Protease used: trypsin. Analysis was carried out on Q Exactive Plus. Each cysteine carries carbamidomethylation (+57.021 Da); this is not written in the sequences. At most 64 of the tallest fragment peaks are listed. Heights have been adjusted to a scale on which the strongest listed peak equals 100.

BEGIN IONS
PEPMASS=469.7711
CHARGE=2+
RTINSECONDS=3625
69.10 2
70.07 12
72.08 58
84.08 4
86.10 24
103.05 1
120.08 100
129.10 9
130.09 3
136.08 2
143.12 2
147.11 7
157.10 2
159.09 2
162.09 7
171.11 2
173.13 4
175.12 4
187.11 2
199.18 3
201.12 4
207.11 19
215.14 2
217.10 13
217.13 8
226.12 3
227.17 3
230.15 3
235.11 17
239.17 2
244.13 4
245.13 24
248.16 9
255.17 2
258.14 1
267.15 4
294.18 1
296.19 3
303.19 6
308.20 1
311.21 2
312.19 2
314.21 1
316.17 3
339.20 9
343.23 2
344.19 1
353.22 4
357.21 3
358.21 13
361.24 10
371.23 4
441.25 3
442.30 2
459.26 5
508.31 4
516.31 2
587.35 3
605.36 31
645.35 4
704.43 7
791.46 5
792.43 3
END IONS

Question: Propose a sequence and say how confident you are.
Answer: FSVPFLTK
Match confidence: 99%

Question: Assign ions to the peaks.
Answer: y1 147.11, y2 248.16, y3 361.24, y4 508.31, y5 605.36, y5^2 303.19, y6 704.43, y7 791.46, b2 235.11, b7 792.43, y1-H2O 129.10, y1-NH3 130.09, y2-H2O 230.15, y3-H2O 343.23, y5-H2O 587.35, y5-H2O^2 294.18, b2-H2O 217.10, b3-H2O 316.17, a2 207.11, internal SV 187.11, internal LT 215.14, internal PF-CO 217.13, internal PF 245.13, internal VPF 344.19, internal PFL 358.21, internal PFLT 459.26, imm. P 70.07, imm. V 72.08, imm. K-NH3 84.08, imm. L/I 86.10, imm. F 120.08

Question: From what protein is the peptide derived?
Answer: Tryptophan-rich sensory protein (PTTT1_LOCUS35240, A0A8J9TS82), residues 101 to 108.

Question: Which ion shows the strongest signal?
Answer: The peak at m/z 120.08 comes from imm. F, that is, the immonium ion of phenylalanine.